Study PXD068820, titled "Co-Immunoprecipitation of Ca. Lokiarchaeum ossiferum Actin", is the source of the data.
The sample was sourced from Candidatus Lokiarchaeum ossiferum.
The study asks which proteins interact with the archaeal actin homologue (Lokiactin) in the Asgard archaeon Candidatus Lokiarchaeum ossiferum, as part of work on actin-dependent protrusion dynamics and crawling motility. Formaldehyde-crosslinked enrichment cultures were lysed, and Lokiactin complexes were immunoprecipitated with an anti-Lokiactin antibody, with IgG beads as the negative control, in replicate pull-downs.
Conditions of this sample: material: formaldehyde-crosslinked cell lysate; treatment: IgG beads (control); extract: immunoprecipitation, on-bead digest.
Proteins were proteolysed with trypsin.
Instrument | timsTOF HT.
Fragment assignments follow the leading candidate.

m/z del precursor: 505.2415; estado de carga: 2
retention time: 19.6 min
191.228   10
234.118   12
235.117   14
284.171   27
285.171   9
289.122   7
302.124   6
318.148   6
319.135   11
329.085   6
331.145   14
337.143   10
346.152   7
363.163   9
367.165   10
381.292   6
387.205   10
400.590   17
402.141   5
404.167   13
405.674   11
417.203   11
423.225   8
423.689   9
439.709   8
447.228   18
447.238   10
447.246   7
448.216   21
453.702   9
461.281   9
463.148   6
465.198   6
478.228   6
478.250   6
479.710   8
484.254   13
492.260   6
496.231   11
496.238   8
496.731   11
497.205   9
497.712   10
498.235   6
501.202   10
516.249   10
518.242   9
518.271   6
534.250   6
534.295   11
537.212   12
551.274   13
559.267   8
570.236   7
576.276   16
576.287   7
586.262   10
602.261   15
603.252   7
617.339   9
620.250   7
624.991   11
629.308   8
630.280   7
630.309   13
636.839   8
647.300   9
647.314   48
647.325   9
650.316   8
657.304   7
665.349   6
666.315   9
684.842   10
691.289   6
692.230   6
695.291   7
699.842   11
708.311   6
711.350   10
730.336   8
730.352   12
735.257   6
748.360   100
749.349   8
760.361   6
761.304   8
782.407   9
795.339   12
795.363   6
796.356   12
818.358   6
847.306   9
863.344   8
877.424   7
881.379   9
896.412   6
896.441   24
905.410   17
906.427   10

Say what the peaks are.
y2+ 284.17
b3+ 363.16
y7-NH3++ 439.71
y3+ 447.24
y7++ 448.22
int. TAEY 465.20
precursor-H2O++ 496.24
precursor-NH3++ 496.73
y4+ 576.28
y5-H2O+ 629.31
y5-NH3+ 630.28
y5+ 647.31
y6-H2O+ 730.35
y6+ 748.36
y7-H2O+ 877.42

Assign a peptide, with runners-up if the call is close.
NFTAEYHK
ID confidence: 99%

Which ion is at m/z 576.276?
The ion y4+ accounts for m/z 576.276: the last 4 residues (EYHK), charge 1+.

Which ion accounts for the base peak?
That peak, m/z 748.360, is y6+: the last 6 residues (TAEYHK), charge 1+.

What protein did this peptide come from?
Tetratricopeptide repeat protein (NEF87_002794, A0ABY6HSM3), residues 377 to 384.